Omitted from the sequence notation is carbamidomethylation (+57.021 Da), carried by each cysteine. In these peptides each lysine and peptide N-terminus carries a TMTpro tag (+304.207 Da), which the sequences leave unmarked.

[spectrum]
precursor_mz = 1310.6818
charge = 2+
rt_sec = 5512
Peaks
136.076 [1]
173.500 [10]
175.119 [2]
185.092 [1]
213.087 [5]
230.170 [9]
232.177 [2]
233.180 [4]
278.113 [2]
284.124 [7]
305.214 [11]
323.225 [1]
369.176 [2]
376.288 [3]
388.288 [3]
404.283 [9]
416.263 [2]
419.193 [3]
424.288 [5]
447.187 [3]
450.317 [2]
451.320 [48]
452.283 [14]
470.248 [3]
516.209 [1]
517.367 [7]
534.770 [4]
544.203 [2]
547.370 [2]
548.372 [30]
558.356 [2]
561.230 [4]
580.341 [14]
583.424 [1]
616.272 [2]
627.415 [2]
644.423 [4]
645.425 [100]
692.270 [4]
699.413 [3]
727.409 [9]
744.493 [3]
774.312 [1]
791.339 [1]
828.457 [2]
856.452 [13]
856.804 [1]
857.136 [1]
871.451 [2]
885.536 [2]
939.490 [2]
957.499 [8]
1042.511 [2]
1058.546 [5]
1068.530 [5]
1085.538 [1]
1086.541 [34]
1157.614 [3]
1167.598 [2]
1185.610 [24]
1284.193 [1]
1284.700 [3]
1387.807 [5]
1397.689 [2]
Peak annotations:
m/z 451.320: y1 +K
m/z 548.372: y2 +P
m/z 645.425: y3 +P
m/z 744.493: y4 +V
m/z 452.283: b1 +F
m/z 580.341: b2 +Q
m/z 727.409: b3 +F
m/z 856.452: b4 +E
m/z 957.499: b5 +T
m/z 1086.541: b6 +E
m/z 1185.610: b7 +V
m/z 1397.689: b9 +PD
m/z 627.415: y3-18
m/z 939.490: b5-18
m/z 1068.530: b6-18
m/z 1167.598: b7-18
m/z 424.288: a1
m/z 699.413: a3
m/z 828.457: a4
m/z 1058.546: a6
m/z 1157.614: a7
m/z 185.092: internal PD-28
m/z 213.087: internal PD
m/z 278.113: internal YN
m/z 284.124: internal PDA
m/z 447.187: internal PDAY
m/z 561.230: internal PDAYN
m/z 692.270: internal PDAYNM
m/z 136.076: immonium Y
m/z 305.214: whole tag
ID: FQFETEVPDAYNMVPPK (prob. 99%)
Formula: C109[13C]14H184N22[15N]4O34S
Theoretical neutral mass: 2619.3540 Da
Precursor mass error: -1.9 ppm
Share of listed intensity explained: 78%
Backbone bonds with an ion: 12 of 16
Protein match: NEDD8-conjugating enzyme UBE2F (Ube2f, Q5U203)
Position in protein: 81-97
Measured neutral mass: 2619.349 Da

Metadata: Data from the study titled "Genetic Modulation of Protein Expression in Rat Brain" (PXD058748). Material from Rattus norvegicus was analysed. The sample: material: whole brain. Protease: trypsin. Spectra from Orbitrap Fusion, fragmentation method HCD.